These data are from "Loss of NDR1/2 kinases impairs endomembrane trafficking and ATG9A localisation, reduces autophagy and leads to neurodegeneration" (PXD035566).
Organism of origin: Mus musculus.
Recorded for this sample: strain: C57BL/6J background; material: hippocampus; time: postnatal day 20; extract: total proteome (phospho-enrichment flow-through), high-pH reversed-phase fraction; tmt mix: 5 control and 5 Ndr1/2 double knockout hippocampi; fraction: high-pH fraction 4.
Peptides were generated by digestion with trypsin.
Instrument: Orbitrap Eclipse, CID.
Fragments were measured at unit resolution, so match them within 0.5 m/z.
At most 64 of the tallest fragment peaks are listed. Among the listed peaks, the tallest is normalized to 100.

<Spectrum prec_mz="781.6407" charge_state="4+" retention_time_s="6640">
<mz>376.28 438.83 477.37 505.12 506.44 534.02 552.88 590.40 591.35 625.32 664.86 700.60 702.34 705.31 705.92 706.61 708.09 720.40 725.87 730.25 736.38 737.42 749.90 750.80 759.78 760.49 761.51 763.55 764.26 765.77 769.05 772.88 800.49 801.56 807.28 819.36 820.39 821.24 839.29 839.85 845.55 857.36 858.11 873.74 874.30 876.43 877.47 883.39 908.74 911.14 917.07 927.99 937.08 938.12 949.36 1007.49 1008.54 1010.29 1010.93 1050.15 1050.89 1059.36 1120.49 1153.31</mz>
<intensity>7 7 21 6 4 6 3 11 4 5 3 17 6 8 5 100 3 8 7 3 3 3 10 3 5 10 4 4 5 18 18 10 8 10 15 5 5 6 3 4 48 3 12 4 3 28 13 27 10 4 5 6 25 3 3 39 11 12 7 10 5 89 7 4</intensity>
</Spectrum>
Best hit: [TMT6plex]-FEITVGMPFGTN[Deamidated]GNRGHEEDDITK[TMT6plex] (favoured)
Precursor neutral mass: 3122.534 Da
Annotation: 706.61 (y17³⁺), 1059.36 (y17²⁺), 845.55 (b21³⁺), 1007.49 (b7), 876.43 (b6), 883.39 (b22³⁺), 937.08 (y15²⁺), 477.37 (y2), 769.05 (y19³⁺ or b19³⁺), 807.28 (b20³⁺), 877.47 (b6 isotope), 858.11 (y13²⁺), 1010.29 (y16²⁺), 1008.54 (b7 isotope), 590.40 (y3), 1050.15 (y17-H2O²⁺), 908.74 (y14²⁺), 800.49 (y12²⁺), 720.40 (b4), 376.28 (y1), 702.34 (b4-H2O), 820.39 (y5)